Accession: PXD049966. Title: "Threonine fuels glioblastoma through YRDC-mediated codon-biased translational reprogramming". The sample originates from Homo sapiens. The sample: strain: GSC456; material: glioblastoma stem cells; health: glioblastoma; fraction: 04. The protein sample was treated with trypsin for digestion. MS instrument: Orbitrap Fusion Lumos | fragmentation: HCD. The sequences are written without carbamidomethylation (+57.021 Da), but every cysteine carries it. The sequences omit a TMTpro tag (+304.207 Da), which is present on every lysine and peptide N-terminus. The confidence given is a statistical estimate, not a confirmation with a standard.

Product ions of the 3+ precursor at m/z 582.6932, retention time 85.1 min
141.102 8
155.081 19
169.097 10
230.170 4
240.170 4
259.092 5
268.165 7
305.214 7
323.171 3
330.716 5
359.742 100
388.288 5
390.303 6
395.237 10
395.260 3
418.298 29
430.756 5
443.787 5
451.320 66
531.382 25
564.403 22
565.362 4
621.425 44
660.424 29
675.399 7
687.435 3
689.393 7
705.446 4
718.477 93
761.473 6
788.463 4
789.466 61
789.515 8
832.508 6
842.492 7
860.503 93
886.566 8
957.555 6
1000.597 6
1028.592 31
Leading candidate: IIEEAPAPGIK [very high]
Modifications: only the fixed ones | Elemental formula: C68[13C]14H138N14[15N]4O22 | Monoisotopic mass: 1745.0584 Da | Error: -0.4 ppm | Matched intensity: 92% | Cleavages seen: 10 of 10 | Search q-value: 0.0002 | Protein: Methylcrotonoyl-CoA carboxylase subunit alpha, mitochondrial (MCCC1, Q96RQ3) | Position in protein: 285-295
Identified fragments: 141.10 internal AP-CO, 155.08 internal PG, 169.10 internal AP, 259.09 internal EE, 268.17 internal PGI, 305.21 intact tag, 323.17 internal PAPG, 359.74 y4++, 390.30 a1+, 395.26 y5++, 418.30 b1+, 443.79 y6++, 451.32 y1+, 531.38 b2+, 564.40 y2+, 621.43 y3+, 660.42 b3+, 718.48 y4+, 761.47 a4+, 789.47 b4+, 789.52 y5+, 832.51 a5+, 842.49 b5-H2O+, 860.50 b5+, 886.57 y6+, 957.56 b6+, 1000.60 a7+, 1028.59 b7+